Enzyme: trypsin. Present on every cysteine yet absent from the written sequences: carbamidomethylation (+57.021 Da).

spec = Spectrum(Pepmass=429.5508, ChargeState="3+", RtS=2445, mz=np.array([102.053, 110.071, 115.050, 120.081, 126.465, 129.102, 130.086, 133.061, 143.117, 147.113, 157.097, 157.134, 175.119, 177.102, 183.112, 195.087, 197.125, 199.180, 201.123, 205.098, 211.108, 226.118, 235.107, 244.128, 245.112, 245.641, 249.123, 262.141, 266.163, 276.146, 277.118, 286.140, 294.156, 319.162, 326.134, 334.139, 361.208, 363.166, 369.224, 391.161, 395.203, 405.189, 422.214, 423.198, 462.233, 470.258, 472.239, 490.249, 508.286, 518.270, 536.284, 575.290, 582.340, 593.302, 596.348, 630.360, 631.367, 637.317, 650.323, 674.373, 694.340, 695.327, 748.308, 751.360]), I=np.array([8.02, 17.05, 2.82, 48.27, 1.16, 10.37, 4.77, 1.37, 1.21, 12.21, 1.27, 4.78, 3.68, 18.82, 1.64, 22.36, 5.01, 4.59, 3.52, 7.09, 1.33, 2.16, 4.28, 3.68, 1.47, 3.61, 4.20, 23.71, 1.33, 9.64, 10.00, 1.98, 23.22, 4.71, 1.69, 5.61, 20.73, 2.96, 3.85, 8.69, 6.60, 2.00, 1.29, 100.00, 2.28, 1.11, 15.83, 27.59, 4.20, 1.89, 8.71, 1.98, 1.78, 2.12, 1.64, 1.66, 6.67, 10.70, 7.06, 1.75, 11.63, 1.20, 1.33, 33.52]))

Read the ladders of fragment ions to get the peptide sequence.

At charge 3+, a precursor m/z of 429.5508 gives a neutral mass of 1285.631 Da.

The y ions, taken from the C-terminus, build up from water plus a proton (19.018):
y1 147.113: +128.095 = K
y2 262.141: +115.028 = D
y3 361.208: +99.067 = V
y4 490.249: +129.041 = E
y5 637.317: +147.068 = F
y6 694.340: +57.023 = G
y7 751.360: +57.020 = G
Delta (MH+ - last y): 535.28 = residues left unassigned

The b ladder begins at 1.007 (a proton) and is read from the N-terminus:
b2 195.087: +194.080 = maybe G + H; order not shown
b3 294.156: +99.069 = V
b4 423.198: +129.042 = E
b5 536.284: +113.086 = L/I
b6 593.302: +57.018 = G
b7 650.323: +57.021 = G

Result: {194.080}VELGGFEVDK, incomplete where a mass is shown. L = Leu or Ile.

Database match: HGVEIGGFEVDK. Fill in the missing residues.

194.080 Da is HG, whose residues add up to 194.080.
Peptide mass: 1285.630 Da (calculated).

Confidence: 99%
Fragment ions: 110.071 is H immonium; 115.050 is int. GG; 120.081 is F immonium; 129.102 is y1-H2O; 130.086 is y1-NH3; 147.113 is y1; 157.097 is int. GV; 177.102 is int. GF-CO; 195.087 is b2; 205.098 is int. GF; 244.128 is y2-H2O; 245.112 is y2-NH3; 249.123 is int. FE-CO; 262.141 is y2; 266.163 is a3; 276.146 is b3-H2O; 277.118 is int. FE; 286.140 is int. GVE; 294.156 is b3; 319.162 is y5^2; 334.139 is int. GFE; 361.208 is y3; 391.161 is int. GGFE; 395.203 is a4; 405.189 is b4-H2O; 423.198 is b4; 472.239 is y4-H2O; 490.249 is y4; 508.286 is a5; 518.270 is b5-H2O; 536.284 is b5; 575.290 is y11^2; 593.302 is b6; 637.317 is y5; 650.323 is b7; 694.340 is y6; 751.360 is y7